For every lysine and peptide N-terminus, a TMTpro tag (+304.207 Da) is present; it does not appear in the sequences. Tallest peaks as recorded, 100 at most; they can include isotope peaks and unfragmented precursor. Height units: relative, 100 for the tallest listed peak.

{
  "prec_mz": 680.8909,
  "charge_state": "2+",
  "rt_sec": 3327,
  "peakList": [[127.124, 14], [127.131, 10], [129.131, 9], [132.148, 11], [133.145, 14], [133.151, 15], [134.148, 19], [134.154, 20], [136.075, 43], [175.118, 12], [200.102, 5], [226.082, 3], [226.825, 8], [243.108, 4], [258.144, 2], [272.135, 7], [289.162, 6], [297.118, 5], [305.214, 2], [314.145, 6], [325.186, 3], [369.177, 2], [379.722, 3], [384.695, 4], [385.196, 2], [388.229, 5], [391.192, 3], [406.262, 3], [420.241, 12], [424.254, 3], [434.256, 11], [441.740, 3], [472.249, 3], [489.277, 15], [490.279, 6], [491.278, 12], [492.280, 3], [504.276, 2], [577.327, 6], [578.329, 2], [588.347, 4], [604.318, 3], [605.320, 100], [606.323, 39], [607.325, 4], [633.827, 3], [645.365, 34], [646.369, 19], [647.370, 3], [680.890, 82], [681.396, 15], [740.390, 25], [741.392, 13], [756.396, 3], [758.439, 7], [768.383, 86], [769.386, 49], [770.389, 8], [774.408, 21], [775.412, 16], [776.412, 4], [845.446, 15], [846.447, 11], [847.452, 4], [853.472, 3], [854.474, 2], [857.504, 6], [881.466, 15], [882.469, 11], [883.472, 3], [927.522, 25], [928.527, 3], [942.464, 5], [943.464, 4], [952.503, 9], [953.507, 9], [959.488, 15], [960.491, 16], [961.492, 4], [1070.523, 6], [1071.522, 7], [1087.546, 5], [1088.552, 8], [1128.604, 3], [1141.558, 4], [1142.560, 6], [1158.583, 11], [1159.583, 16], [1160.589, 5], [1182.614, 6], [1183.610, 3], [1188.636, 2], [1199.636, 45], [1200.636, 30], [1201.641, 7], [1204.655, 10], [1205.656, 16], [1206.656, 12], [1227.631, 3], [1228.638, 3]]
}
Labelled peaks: 175.118 [y1 +R] | 391.192 [y3 +SE] | 504.276 [y4 +I] | 927.522 [y8] | 434.256 [b1 +E] | 758.439 [b4 +PNL] | 857.504 [b5 +V] | 406.262 [a1] | 680.890 [precursor++] | 305.214 [cleaved tag] | 127.124 [reporter ion] | 127.131 [reporter ion] | 129.131 [reporter ion] | 132.148 [reporter ion] | 133.145 [reporter ion] | 133.151 [reporter ion] | 134.148 [reporter ion] | 134.154 [reporter ion] | 681.396 [precursor++ 13C] | 928.527 [y8 13C]
Best match: EPNLVISER
Confidence: probable, 90%
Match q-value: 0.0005
Protein's organism: Bdellovibrio bacteriovorus
Probable second peptide in the scan: DANYIAQNAEGVTVNR (3+, m/z 680.35): 289.162 [y2] | 388.229 [y3] | 489.277 [y4] | 491.278 [b2] | 588.347 [y5] | 605.320 [b3] | 645.365 [y6] | 768.383 [b4] | 774.408 [y7] | 845.446 [y8] | 881.466 [b5] | 952.503 [b6] | 959.488 [y9] | 1087.546 [y10] | 1158.583 [y11]

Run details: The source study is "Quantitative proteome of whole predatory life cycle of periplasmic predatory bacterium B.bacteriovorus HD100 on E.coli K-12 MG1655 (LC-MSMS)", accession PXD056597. The biological material was derived from Bdellovibrio bacteriovorus HD100. Sample details: strain: HD100 and K-12 MG1655; material: cell pellet; genotype: wild type; medium: Ca/HEPES buffer. The proteins were cleaved with trypsin. The experiment used Orbitrap Fusion Lumos as its mass spectrometer.